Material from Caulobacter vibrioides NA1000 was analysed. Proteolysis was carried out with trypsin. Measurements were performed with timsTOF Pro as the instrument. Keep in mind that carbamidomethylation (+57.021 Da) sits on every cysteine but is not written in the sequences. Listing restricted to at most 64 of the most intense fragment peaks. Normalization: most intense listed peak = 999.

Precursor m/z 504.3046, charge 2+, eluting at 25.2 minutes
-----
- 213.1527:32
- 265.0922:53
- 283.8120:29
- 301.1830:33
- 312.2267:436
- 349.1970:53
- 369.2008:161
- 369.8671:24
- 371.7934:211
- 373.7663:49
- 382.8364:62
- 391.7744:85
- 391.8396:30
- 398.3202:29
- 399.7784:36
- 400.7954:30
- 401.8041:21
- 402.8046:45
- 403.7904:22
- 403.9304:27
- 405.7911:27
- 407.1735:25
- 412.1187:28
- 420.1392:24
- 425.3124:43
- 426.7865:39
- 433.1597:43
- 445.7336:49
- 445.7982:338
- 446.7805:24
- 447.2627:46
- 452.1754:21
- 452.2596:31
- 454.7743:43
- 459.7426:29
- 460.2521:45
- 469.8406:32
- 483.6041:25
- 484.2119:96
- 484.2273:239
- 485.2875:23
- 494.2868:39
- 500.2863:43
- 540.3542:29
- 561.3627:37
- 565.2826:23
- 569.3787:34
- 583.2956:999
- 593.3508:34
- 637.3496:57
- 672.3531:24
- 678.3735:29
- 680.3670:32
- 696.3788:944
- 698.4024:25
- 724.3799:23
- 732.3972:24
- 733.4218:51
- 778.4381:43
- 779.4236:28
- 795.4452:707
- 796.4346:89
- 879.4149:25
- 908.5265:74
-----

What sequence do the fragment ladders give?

The precursor sits at m/z 504.3046 with charge 2+, so the neutral mass is 1006.595 Da.

In the y series, reading runs from the C-terminus and begins at water plus a proton (19.018):
y 369.2008: +350.1830 = an open gap
y 484.2273: +115.0265 = D
y 583.2956: +99.0683 = V
y 696.3788: +113.0832 = L/I
y 795.4452: +99.0664 = V
y 908.5265: +113.0813 = L/I
The last y ion falls 99.08 short of MH+, which corresponds to V

b ladder (N-terminus first), start = proton (1.007):
b 312.2267: +311.2194 = an open gap
b 425.3124: +113.0857 = L/I

Together the steps give VLVLVD<350.1830>, with each open stretch written as its mass. L stands for leucine or isoleucine, which have the same mass.

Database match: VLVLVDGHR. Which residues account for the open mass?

- GHR: calculated 350.181, observed 350.1830
Peptide mass: 1006.592 Da (calculated).

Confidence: confident, 99%
Ion assignments:
mz,ion
369.2008,y3+
484.2273,y4+
583.2956,y5+
696.3788,y6+
795.4452,y7+
908.5265,y8+
454.7743,y8++
312.2267,b3+
425.3124,b4+
565.2826,y5-H2O+
678.3735,y6-H2O+